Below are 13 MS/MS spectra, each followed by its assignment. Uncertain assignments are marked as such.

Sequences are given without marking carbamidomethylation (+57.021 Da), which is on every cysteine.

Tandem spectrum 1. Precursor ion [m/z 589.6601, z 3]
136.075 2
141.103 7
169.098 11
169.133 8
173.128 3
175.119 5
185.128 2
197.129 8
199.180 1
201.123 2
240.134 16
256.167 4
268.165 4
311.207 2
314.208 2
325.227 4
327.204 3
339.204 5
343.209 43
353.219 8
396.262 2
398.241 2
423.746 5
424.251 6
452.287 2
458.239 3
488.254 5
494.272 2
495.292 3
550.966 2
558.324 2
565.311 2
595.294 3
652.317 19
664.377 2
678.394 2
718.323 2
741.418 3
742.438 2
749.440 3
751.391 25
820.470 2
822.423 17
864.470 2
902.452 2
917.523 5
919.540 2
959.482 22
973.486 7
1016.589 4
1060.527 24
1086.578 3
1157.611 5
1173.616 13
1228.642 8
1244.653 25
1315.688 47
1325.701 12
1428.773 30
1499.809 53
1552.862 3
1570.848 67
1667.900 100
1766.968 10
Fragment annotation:
y1: 175.119
y3: 343.209
y4: 458.239
y5: 595.294
y6: 652.317
y7: 751.391
y8: 822.423
y9: 959.482
y10: 1060.527
y11: 1173.616
y12: 1244.653
y13: 1315.688
y14: 1428.773
y15: 1499.809
y16: 1570.848
y17: 1667.900
b2: 197.129
b3: 268.165
b4: 339.204
b5: 452.287
b11: 1016.589
a2: 169.133
a4: 311.207
p: 1766.968
int PA-CO: 141.103
int PA: 169.098
int AL: 185.128
int PAA: 240.134
int AAL: 256.167
int AALA: 327.204
int PAAL: 353.219
int PAALAA: 495.292
Ranked matches:
1. VPAALAALTHAVGHDPAR: 0.99

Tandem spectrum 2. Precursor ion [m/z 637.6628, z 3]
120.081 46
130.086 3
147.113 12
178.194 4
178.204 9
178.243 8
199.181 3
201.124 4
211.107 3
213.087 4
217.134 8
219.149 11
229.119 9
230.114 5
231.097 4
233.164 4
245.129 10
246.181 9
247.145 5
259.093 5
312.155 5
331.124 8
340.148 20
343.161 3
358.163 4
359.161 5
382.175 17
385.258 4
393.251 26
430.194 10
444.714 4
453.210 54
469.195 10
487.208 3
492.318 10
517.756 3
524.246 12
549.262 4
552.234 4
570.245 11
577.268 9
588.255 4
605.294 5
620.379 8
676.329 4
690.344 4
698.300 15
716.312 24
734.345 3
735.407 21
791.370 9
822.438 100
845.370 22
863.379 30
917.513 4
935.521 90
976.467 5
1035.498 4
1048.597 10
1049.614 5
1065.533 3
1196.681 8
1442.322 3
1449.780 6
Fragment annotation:
y1: 147.113
y2: 246.181
y3: 393.251
y4: 492.318
y5: 620.379
y6: 735.407
y7: 822.438
y8: 935.521
y9: 1048.597
b2: 259.093
b3: 358.163
b4: 487.208
b5: 588.255
b6: 716.312
b7: 863.379
b8: 976.467
y1-NH3: 130.086
y8-H2O: 917.513
b3-H2O: 340.148
b4-H2O: 469.195
b5-H2O: 570.245
b6-H2O: 698.300
b7-H2O: 845.370
a2: 231.097
int LS: 201.124
int EV-H2O: 211.107
int VF-CO: 219.149
int EV: 229.119
int TQ: 230.114
int VF: 247.145
int SDQ: 331.124
int DQV: 343.161
int SDQV: 430.194
Imm-F: 120.081
Ranked matches:
1. EEVETQFLLSDQVFVK: 0.99

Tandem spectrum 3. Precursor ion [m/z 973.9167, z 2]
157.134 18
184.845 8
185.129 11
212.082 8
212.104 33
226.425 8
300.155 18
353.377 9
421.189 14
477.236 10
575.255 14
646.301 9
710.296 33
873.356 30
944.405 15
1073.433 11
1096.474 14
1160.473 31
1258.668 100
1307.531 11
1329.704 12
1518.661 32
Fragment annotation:
y3: 421.189
y6: 710.296
y7: 873.356
y8: 944.405
y9: 1073.433
y10: 1160.473
y11: 1307.531
y13: 1518.661
b2: 185.129
b3: 300.155
y6-CH4SO: 646.301
y10-CH4SO: 1096.474
a2: 157.134
int PN: 212.104
Ranked matches:
1. AIDEPNFSEAYAAM(+15.99)CNK: 0.99

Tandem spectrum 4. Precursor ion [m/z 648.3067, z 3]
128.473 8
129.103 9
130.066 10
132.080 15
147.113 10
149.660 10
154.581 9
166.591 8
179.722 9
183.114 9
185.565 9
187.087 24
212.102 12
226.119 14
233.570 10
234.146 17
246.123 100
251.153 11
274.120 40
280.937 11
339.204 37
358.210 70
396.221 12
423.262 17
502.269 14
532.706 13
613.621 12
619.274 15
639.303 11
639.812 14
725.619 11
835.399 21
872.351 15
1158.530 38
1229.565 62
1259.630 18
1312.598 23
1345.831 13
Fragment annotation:
y1: 147.113
y3: 358.210
y9: 1158.530
y10: 1229.565
y15++: 835.399
b2: 274.120
y1-H2O: 129.103
a2: 246.123
int PN: 212.102
Ranked matches:
1. SWGGLNVAYEHQQDPNK: 0.90

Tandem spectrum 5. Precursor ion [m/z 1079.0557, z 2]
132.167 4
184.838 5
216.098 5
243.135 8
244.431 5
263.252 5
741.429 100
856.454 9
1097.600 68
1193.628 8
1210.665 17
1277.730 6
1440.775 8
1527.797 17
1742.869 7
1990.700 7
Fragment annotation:
y6: 741.429
y7: 856.454
y10: 1097.600
y13: 1440.775
y14: 1527.797
b2: 243.135
int SQ: 216.098
Ranked matches:
1. LEATSQSTEIGAIDPQDLIR: 0.90

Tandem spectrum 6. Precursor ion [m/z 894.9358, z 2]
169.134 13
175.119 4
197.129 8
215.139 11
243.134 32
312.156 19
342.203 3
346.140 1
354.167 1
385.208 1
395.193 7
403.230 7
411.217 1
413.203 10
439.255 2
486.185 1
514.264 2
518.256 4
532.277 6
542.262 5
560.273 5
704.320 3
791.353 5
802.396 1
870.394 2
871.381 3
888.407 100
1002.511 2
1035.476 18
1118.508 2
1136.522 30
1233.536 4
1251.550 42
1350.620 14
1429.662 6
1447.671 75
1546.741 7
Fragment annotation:
y1: 175.119
y3: 403.230
y4: 518.256
y6: 704.320
y7: 791.353
y8: 888.407
y9: 1035.476
y10: 1136.522
y11: 1251.550
y12: 1350.620
y13: 1447.671
y14: 1546.741
b2: 243.134
b3: 342.203
b4: 439.255
y8-H2O: 870.394
y8-NH3: 871.381
y10-H2O: 1118.508
y11-H2O: 1233.536
y13-H2O: 1429.662
a2: 215.139
int VP-CO: 169.134
int VP: 197.129
int PVD: 312.156
int PVDT: 413.203
int PSGED: 486.185
int PVDTF: 560.273
Ranked matches:
1. LEVPVDTFPSGEDVER: 0.99

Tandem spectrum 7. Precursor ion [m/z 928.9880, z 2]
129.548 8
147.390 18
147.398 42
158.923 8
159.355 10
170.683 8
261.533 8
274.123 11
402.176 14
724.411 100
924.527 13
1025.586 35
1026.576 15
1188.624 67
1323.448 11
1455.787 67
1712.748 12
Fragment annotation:
y8: 724.411
y10: 924.527
y11: 1025.586
y12: 1188.624
y15: 1455.787
b2: 274.123
b3: 402.176
Ranked matches:
1. LCQPAVYTSIPPVAGGAR: 0.90

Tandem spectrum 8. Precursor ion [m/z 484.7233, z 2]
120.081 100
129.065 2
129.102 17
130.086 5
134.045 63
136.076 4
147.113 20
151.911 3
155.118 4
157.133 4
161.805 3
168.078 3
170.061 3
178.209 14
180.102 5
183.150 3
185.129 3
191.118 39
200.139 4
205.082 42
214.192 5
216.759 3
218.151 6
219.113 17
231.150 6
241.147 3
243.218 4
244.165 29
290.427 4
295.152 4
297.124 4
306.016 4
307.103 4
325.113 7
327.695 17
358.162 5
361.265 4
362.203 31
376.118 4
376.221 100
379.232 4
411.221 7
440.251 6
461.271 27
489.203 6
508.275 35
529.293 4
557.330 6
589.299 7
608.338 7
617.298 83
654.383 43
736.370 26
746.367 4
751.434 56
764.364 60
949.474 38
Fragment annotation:
y1: 134.045
y2: 205.082
b5: 617.298
b6: 764.364
b6-H2O: 746.367
a2: 214.192
a5: 589.299
a6: 736.370
int IED: 358.162
int EDM: 376.118
int IEDM: 489.203
Imm-F: 120.081
Ranked matches:
1. KIEDMFAD: 0.80
2. anything else: 0.20

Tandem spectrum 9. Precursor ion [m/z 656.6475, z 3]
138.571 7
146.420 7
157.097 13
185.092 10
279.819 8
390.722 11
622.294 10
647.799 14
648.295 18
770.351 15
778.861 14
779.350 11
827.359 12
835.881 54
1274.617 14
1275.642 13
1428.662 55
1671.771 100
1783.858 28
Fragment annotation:
y11++: 622.294
y13: 1428.662
y14++: 778.861
y15++: 835.881
y16: 1783.858
b2: 185.092
y14-NH3++: 770.351
a2: 157.097
Ranked matches:
1. SPINQANAGPSNENQDRR: 0.90

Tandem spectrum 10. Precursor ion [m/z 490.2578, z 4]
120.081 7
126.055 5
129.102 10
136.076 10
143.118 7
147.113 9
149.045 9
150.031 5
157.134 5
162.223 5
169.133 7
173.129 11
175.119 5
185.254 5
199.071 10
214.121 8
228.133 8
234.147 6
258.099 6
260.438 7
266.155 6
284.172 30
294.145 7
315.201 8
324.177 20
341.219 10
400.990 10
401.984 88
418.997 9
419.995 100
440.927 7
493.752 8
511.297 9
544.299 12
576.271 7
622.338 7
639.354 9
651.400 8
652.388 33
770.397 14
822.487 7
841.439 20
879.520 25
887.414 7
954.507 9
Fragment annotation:
y1: 147.113
y2: 284.172
y4: 511.297
y5: 639.354
y6: 770.397
y7: 841.439
y8: 954.507
y1-H2O: 129.102
y5-NH3: 622.338
b2-H2O: 199.071
b8-H2O: 887.414
b9-H2O++: 493.752
Ranked matches:
1. ESLMGLHHVIAMQNIHK: 0.90

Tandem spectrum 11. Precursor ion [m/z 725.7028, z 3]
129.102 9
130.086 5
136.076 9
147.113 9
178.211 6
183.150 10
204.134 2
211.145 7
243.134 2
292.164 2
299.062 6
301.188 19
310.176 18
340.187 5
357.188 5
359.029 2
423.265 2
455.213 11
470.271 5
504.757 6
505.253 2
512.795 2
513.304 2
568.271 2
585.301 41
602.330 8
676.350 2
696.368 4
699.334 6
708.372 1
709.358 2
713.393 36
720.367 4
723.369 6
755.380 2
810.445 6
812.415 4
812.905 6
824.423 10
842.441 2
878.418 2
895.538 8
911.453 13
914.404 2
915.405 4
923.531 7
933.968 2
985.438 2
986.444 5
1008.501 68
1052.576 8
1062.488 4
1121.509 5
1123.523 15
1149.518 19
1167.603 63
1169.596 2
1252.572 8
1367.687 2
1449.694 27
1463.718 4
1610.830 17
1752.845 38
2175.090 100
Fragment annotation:
y1: 147.113
y2: 310.176
y3: 423.265
y6: 723.369
y7: 824.423
y8: 911.453
y9: 1008.501
y9++: 504.757
y10: 1123.523
y11: 1252.572
b3: 357.188
b4: 470.271
b5: 585.301
b6: 713.393
b7: 810.445
b8: 923.531
b9: 1052.576
b10: 1167.603
b12++: 676.350
b14++: 755.380
b15++: 812.415
b16: 1752.845
y1-H2O: 129.102
y1-NH3: 130.086
y2-H2O: 292.164
b5-NH3: 568.271
b6-NH3: 696.368
a8: 895.538
p: 2175.090
int PL-CO: 183.150
int PL: 211.145
int EL: 243.134
int PLE: 340.187
int PLED: 455.213
Imm-Y: 136.076
Ranked matches:
1. RAELDKPLEDPSTGNEIYK: 0.99

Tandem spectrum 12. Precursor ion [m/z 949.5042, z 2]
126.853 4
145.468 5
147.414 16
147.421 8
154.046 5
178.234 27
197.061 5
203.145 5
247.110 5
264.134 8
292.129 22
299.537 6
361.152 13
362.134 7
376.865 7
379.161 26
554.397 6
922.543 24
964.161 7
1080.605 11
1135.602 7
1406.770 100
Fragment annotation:
y8: 922.543
y10: 1080.605
y13: 1406.770
b2: 292.129
b3: 379.161
b3-H2O: 361.152
b3-NH3: 362.134
a2: 264.134
Ranked matches:
1. QYSLPTQASPTHIDVLK: 0.90

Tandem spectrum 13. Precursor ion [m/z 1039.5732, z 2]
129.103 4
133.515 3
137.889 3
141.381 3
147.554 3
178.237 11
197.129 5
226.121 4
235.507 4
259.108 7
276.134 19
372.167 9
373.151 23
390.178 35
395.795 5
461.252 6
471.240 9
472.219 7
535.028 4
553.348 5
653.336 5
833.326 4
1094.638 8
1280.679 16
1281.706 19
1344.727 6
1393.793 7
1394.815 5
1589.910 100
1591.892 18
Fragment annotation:
y5: 553.348
y11: 1094.638
y14: 1393.793
y16: 1589.910
b2: 276.134
b3: 390.178
y1-H2O: 129.103
b2-NH3: 259.108
b3-H2O: 372.167
b3-NH3: 373.151
b4-H2O: 471.240
b4-NH3: 472.219
int VP: 197.129
Ranked matches:
1. QFNVPVIADGGIQSVGHIVK: 0.90

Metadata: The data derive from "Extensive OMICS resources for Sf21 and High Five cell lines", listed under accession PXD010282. Species listed for the study: Spodoptera frugiperda and Trichoplusia ni. The peptides result from digestion with trypsin. Fragment peaks have been charge-reduced to 1+ wherever their charge could be determined.